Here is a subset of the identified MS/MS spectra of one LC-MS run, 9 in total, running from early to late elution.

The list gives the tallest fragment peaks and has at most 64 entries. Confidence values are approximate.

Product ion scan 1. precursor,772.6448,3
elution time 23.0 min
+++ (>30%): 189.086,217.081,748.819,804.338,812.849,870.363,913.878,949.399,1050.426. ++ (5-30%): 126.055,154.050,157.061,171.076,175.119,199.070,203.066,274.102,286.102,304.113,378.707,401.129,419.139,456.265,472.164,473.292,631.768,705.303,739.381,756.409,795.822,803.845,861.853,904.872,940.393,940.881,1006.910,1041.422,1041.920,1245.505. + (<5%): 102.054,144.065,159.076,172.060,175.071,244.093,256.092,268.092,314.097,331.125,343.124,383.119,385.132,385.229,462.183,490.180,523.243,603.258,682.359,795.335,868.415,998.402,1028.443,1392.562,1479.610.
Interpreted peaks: y1 +R 175.119 | y4 +AAR 473.292 | y7 +GPE 756.409 | y7^2 378.707 | y9^2 +C(cam)E 523.243 | y10^2 +C(cam) 603.258 | y11^2 +G 631.768 | y12^2 +F 705.303 | y13^2 +S 748.819 | y14^2 +Q 812.849 | y15^2 +D 870.363 | y16^2 +S 913.878 | y17^2 +A 949.399 | y18^2 +D 1006.910 | y19^2 +S 1050.426 | b2 +SE 217.081 | b3 +S 304.113 | b4 +D 419.139 | b5 +A 490.180 | y3-17 385.229 | y4-17 456.265 | y6-17 682.359 | y7-17 739.381 | y11-17 1245.505 | y12-17 1392.562 | y13-17 1479.610 | y14-18^2 803.845 | y14-17^2 804.338 | y15-17^2 861.853 | y16-18^2 904.872 | y17-18^2 940.393 | y17-17^2 940.881 | y18-17^2 998.402 | y19-18^2 1041.422 | y19-17^2 1041.920 | b2-18 199.070 | b3-18 286.102 | b4-18 401.129 | b5-18 472.164 | a2 189.086 | a5 462.183 | internal AS 159.076 | internal SD-28 175.071 | internal SD 203.066 | internal DQ 244.093 | internal SDA-18 256.092 | internal SDA 274.102 | internal SDQ 331.125 | imm. E 102.054
Leading candidate: SESDASDQSFGC(cam)C(cam)EGPEAARR
Confidence: secure, 99%
Close rivals: n/a

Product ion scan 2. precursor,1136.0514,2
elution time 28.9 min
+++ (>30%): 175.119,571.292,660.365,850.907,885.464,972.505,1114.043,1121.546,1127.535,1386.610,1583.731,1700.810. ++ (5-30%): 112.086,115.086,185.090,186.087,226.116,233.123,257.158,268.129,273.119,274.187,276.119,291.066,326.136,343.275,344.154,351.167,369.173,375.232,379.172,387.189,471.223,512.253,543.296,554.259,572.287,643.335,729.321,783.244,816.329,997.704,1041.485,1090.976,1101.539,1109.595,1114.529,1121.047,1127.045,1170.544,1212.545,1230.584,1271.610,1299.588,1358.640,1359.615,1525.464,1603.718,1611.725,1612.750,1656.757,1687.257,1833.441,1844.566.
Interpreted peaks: y1 +R 175.119 | y2 +V 274.187 | y3 +T 375.232 | y6 +PST 660.365 | y8 +PQ 885.464 | y9 +S 972.505 | y10 +E 1101.539 | y11 +E 1230.584 | y12 +E 1359.615 | y14 +PF 1603.718 | y15 +P 1700.810 | y15^2 850.907 | b4 344.154 | b6 +AR 571.292 | b10 1041.485 | b11 +E 1170.544 | b12 +E 1299.588 | b13 +S 1386.610 | b15 +PQ 1611.725 | y2-17 257.158 | y6-17 643.335 | b6-17 554.259 | b10-18^2 512.253 | a6 543.296 | a15 1583.731 | prec-18^2 1127.045 | prec-17^2 1127.535 | internal SP 185.090 | internal GQ 186.087 | internal PQ 226.116 | internal SGQ 273.119 | internal PPFE 471.223 | imm. R-17 112.086
Leading candidate: ASGQARPPFEEESPQPSTTVR
Confidence: secure, 99%
Close rivals: n/a

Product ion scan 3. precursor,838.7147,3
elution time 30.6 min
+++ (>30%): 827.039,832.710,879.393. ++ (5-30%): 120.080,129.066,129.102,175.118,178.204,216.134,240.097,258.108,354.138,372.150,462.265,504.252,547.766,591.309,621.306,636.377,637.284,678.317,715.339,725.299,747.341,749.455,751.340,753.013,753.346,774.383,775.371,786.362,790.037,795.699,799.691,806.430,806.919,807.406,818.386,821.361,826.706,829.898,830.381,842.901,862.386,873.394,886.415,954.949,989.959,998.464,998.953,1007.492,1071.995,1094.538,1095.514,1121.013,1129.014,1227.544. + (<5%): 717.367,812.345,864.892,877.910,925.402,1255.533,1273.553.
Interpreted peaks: y1 +R 175.118 | y4 +STV 462.265 | y5 +E 591.309 | y6 +C(cam) 751.340 | y7 +Q 879.393 | y8 +K 1007.492 | y8^2 504.252 | y9 +S 1094.538 | y9^2 547.766 | y10^2 +F 621.306 | y11^2 +N 678.317 | y13^2 +SE 786.362 | y14^2 +I 842.901 | y15^2 +S 886.415 | y16^2 +H 954.949 | y17^2 +S 998.464 | y18^2 +F 1071.995 | y19^2 +N 1129.014 | y19^3 753.013 | y20^3 +Q 795.699 | b2 +EQ 258.108 | b3 +N 372.150 | b11 1273.553 | b11^2 637.284 | b14^2 +FSK 818.386 | y7-17 862.386 | y15-17^2 877.910 | y17-17^2 989.959 | b2-18 240.097 | b3-18 354.138 | b6-18 725.299 | b7-18 812.345 | b8-18 925.402 | b11-18 1255.533 | b15-18^2 873.394 | prec-18^3 832.710 | internal SK 216.134 | imm. F 120.080 | y19^3+i 753.346
Leading candidate: EQNFSHSISENFSKQC(cam)ESTVR
Confidence: secure, 99%
Close rivals: n/a

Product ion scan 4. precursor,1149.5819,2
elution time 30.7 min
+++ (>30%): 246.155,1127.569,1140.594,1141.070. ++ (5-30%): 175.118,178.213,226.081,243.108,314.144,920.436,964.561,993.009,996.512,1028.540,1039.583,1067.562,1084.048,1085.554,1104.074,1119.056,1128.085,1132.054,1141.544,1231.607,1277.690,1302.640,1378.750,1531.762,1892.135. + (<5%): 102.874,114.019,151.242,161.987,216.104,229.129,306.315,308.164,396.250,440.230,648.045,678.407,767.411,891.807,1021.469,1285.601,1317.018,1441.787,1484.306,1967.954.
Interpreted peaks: y1 +R 175.118 | y2 +A 246.155 | y8 920.436 | y9 +T 1021.469 | y11 +PI 1231.607 | y12 +A 1302.640 | y14 +TQ 1531.762 | y18^2 993.009 | y19^2 +A 1028.540 | b2 +NQ 243.108 | b3 +A 314.144 | b7 767.411 | b9 +TQ 996.512 | b10 +A 1067.562 | b12 +PI 1277.690 | b13 +T 1378.750 | y2-17 229.129 | y12-17 1285.601 | y20-17^2 1084.048 | b2-17 226.081 | prec-17^2 1141.070
Leading candidate: NQAPVTRTQAPITGTLC(cam)QDAR
Confidence: probable, 90%
Close rivals: n/a

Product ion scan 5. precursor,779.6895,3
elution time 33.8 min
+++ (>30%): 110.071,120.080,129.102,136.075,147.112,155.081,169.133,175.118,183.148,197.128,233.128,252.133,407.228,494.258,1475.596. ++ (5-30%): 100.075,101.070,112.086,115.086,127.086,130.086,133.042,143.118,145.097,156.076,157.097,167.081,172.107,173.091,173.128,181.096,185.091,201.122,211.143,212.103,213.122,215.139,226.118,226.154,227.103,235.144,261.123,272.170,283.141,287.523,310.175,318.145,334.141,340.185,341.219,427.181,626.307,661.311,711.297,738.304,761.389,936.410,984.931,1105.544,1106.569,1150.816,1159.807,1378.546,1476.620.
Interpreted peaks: y1 +K 147.112 | y2 +Y 310.175 | y3 +P 407.228 | y4 +S 494.258 | y16^2 936.410 | y17^2 +P 984.931 | b2 +AT 173.091 | y1-18 129.102 | y1-17 130.086 | y12-17 1476.620 | b2-18 155.081 | b3-18 252.133 | a2 145.097 | internal PGG 212.103 | imm. R-17 112.086 | imm. F 120.080 | imm. C(cam) 133.042 | imm. Y 136.075
Leading candidate: ATPVPGGTYRC(cam)YGSFNDSPYK
Confidence: probable, 90%
Close rivals: n/a

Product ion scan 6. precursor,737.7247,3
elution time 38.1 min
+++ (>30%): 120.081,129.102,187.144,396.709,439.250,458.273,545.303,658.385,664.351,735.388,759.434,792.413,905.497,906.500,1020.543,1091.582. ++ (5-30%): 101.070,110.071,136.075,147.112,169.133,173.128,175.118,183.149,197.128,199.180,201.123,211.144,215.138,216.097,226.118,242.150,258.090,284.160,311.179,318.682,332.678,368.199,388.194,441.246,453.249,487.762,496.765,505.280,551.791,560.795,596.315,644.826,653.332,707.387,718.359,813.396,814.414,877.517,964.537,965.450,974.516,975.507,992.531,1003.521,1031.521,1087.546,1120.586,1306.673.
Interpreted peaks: y1 +R 175.118 | y4 +PVS 458.273 | y5 +S 545.303 | y6 +L 658.385 | y7 +T 759.434 | y8 +F 906.500 | y9 +N 1020.543 | y10 +A 1091.582 | y12 +SQ 1306.673 | b3 +PGR 311.179 | b6 +QPQ 664.351 | b6^2 332.678 | b7 +A 735.388 | b7^2 368.199 | b8 +G 792.413 | b8^2 396.709 | b9 +L 905.497 | b9^2 453.249 | b10 +S 992.531 | b10^2 496.765 | b11 +Q 1120.586 | b11^2 560.795 | b12^2 +A 596.315 | b13^2 +N 653.332 | b19^2 975.507 | y4-17 441.246 | y9-17 1003.521 | b7-17 718.359 | b8-17^2 388.194 | b10-18 974.516 | b10-18^2 487.762 | b11-18^2 551.791 | b13-17^2 644.826 | a10 964.537 | internal PV-28 169.133 | internal LS-28 173.128 | internal TL-28 187.144 | internal PV 197.128 | internal LS 201.123 | internal TL 215.138 | internal SQ 216.097 | internal QP 226.118 | internal AGL 242.150 | internal SPV 284.160 | imm. Q 101.070 | imm. F 120.081
Leading candidate: PGRQPQAGLSQANFTLSPVSR
Confidence: secure, 99%
Close rivals: n/a

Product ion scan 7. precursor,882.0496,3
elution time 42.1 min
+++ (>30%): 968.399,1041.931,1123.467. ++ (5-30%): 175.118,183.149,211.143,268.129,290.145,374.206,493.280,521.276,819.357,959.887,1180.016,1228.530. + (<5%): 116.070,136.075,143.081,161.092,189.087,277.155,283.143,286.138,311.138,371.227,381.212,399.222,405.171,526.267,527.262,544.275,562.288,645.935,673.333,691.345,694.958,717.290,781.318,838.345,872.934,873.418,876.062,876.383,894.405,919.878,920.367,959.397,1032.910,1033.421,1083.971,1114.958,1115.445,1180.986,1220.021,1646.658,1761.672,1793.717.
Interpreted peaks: y1 +R 175.118 | y2 +D 290.145 | y3 +D 405.171 | y7 894.405 | y11^2 717.290 | y12^2 +Q 781.318 | y13^2 +N 838.345 | y14^2 +Y 919.878 | y15^2 +P 968.399 | y16^2 +F 1041.931 | y17^2 +Y 1123.467 | y18^2 +L 1180.016 | y19^2 +P 1228.530 | y19^3 819.357 | b2 +ST 189.087 | b3 +P 286.138 | b4 +L 399.222 | b5 +Y 562.288 | y15-18^2 959.397 | y15-17^2 959.887 | y16-17^2 1033.421 | y17-17^2 1114.958 | y19-17^2 1220.021 | b3-18 268.129 | b4-18 381.212 | b5-18 544.275 | b6-18 691.345 | a2 161.092 | a4 371.227 | prec-17^3 876.383 | internal PL-28 183.149 | internal PL 211.143 | internal LY 277.155 | internal YF-28 283.143 | internal YF 311.138 | internal PLY 374.206 | internal PLYF 521.276 | imm. Y 136.075
Leading candidate: STPLYFPYNQC(cam)SYEGRFEDDR
Confidence: secure, 99%
Close rivals: n/a

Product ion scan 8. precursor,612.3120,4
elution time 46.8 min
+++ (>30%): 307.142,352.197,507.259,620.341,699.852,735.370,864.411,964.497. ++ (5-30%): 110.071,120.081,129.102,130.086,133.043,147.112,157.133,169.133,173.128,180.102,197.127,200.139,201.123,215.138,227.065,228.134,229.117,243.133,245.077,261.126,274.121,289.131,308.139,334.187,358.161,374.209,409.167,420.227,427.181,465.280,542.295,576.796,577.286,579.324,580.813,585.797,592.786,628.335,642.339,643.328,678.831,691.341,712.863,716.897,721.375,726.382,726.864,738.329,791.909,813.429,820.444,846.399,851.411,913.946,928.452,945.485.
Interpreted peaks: y1 +K 147.112 | y2 +C(cam) 307.142 | y3 +L 420.227 | y4 +S 507.259 | y5 +L 620.341 | y6 +D 735.370 | y7 +E 864.411 | b2 +IT 215.138 | b3 +H 352.197 | b4 +I 465.280 | b5 +N 579.324 | b7 +FS 813.429 | b8 +D 928.452 | b10^2 +KN 585.797 | b11^2 +I 642.339 | b12^2 +D 699.852 | b14^2 +AI 791.909 | b16^2 +ED 913.946 | y1-18 129.102 | y1-17 130.086 | y2-18 289.131 | y7-18 846.399 | b2-18 197.127 | b3-18 334.187 | b10-18^2 576.796 | b10-17^2 577.286 | b12-17^2 691.341 | b13-17^2 726.864 | internal LS-28 173.128 | internal IN-28 200.139 | internal LS 201.123 | internal ED-18 227.065 | internal IN 228.134 | internal ID 229.117 | internal IE 243.133 | internal ED 245.077 | internal LC(cam) 274.121 | internal IED 358.161 | imm. H 110.071 | imm. F 120.081 | imm. C(cam) 133.043
Leading candidate: ITHINFSDKNIDAIEDLSLC(cam)K
Confidence: secure, 99%
Close rivals: n/a

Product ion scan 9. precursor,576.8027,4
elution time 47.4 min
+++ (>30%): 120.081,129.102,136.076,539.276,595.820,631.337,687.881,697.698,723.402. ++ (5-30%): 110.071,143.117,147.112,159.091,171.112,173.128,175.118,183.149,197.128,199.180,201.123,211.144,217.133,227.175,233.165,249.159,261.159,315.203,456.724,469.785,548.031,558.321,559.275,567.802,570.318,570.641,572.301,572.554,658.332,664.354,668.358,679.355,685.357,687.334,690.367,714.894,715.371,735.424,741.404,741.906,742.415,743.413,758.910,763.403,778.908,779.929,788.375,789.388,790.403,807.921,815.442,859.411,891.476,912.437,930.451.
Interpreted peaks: y1 +K 147.112 | y3 +PA 315.203 | y5 +ED 559.275 | y6 +Q 687.334 | y7 +T 788.375 | y8 +A 859.411 | y9 +A 930.451 | b9^2 539.276 | b10^2 +L 595.820 | b11^2 +A 631.337 | b12^2 +L 687.881 | b13^2 +A 723.402 | b14^2 +A 758.910 | y1-18 129.102 | y2-17 201.123 | y9-18 912.437 | y9-18^2 456.724 | b12-17^2 679.355 | b13-17^2 714.894 | prec-18^4 572.301 | prec-17^4 572.554 | imm. F 120.081
Leading candidate: TKPRFDFANLALAATQEDPAK
Confidence: secure, 99%
Close rivals: n/a

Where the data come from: Recorded for this sample: run type: standard. Peptide fragmentation: HCD. Material: synthetic peptides.